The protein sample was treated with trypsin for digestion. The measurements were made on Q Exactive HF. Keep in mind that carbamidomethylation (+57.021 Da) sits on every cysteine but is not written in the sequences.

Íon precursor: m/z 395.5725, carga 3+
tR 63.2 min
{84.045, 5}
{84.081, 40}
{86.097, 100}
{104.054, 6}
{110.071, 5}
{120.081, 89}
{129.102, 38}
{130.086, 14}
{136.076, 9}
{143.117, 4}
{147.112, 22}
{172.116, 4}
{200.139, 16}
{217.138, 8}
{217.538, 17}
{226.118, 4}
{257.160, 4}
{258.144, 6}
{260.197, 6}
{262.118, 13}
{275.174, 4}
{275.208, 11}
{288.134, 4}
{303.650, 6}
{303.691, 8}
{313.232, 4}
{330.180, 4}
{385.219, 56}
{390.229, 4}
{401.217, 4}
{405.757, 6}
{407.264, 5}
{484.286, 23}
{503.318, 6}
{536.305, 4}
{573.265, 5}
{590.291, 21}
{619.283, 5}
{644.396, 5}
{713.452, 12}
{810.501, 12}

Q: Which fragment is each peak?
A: 86.097 = L/I immonium; 120.081 = F immonium; 84.081 = K-NH3 immonium; 129.102 = y1-H2O+; 147.112 = y1+; 130.086 = y1-NH3+; 262.118 = b2+; 713.452 = y6+; 810.501 = y7+; 275.208 = y2+; 405.757 = y7++; 503.318 = y4+; 536.305 = int. PPLLD; 390.229 = y3+

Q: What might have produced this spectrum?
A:
1) FNIPPLLDKK (confidence 99%)

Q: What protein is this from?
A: Trk system potassium uptake protein TrkA (IGS65_000920, A0AAX1K2S7), residues 153 to 162.